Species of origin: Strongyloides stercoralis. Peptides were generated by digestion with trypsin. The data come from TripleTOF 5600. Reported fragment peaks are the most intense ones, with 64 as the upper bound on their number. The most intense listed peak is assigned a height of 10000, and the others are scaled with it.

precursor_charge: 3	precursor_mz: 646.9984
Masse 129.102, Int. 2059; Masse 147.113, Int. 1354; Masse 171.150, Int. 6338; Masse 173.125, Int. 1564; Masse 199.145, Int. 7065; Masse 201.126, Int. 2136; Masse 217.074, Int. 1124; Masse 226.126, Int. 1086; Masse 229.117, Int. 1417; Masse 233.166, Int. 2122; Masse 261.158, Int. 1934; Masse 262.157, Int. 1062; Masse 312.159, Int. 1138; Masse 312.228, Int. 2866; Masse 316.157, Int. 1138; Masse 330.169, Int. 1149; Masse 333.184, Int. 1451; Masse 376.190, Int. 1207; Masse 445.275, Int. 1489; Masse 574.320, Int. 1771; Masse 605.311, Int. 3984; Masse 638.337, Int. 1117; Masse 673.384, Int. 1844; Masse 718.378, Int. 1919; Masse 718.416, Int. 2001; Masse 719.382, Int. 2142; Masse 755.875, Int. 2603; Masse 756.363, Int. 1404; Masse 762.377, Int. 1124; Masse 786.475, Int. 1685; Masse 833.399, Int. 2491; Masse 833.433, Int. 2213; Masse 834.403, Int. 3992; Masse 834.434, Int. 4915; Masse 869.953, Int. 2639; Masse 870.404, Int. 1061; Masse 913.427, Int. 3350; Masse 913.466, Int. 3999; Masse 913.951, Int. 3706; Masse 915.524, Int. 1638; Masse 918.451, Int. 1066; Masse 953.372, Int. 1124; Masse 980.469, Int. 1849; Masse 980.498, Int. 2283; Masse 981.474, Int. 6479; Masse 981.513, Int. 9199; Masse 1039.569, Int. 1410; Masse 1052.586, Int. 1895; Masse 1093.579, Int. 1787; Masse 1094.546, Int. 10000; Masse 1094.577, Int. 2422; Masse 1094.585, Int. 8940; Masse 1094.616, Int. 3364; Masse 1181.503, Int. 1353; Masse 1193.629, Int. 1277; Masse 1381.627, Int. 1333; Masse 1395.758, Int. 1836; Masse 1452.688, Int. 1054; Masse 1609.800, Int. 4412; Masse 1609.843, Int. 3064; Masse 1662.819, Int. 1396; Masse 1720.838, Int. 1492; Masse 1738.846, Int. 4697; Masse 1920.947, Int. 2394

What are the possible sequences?
LSEVDDVEHEIDIALNK (very strong)

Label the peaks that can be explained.
ion	m/z
y15	1738.846
y14	1609.800
y16^2	913.427
y13^2	755.875
b2	201.126
y1-H2O	129.102
y2	261.158
y9	1052.586
y6	673.384
y7	786.475
y8	915.524
a2	173.125
y15-H2O	1720.838
y4	445.275
y1	147.113
b12	1381.627
b3	330.169
b3-H2O	312.159

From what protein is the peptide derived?
Calponin-homology (CH) domain-containing protein (A0AAF5CZ96), residues 1225 to 1241; the same sequence is also encoded elsewhere (other genes: 2).

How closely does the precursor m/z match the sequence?
Computed m/z 646.9933, giving +7.8 ppm error.